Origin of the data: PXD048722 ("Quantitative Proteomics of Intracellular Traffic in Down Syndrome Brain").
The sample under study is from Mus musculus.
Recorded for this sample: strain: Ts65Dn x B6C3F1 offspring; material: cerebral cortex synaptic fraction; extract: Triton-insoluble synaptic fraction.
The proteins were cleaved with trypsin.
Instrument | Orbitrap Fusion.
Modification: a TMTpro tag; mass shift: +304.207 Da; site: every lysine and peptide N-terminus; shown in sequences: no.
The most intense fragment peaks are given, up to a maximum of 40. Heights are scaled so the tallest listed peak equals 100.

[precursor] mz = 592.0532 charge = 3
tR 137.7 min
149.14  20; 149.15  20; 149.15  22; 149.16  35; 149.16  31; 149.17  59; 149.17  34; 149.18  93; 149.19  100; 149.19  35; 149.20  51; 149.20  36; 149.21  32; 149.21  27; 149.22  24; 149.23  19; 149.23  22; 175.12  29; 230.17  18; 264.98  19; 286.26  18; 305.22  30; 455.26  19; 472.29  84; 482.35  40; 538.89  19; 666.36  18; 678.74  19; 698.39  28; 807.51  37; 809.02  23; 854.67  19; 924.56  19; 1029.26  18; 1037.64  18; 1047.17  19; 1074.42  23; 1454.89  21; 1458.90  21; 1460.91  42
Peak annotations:
ion	m/z
y1 +R	175.12
y4 +PSI	472.29
y6 +PE	698.39
y8 +LL	924.56
y9 +I	1037.64
b3^2 +KIL	482.35
b4^2 +L	538.89
y4-NH3	455.26
cleaved tag	305.22
Sequence: KILLPEPSIR [almost certain, 99%]
Chemical formula: C70[13C]14H146N16[15N]4O20; Theoretical neutral mass: 1773.1373 Da; Error: +0.2 ppm; Matched intensity: 23%; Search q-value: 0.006; Protein: Beta-adrenergic receptor kinase 1 (Grk2, Q99MK8); Taxon: Mus musculus; Precursor neutral mass: 1773.138 Da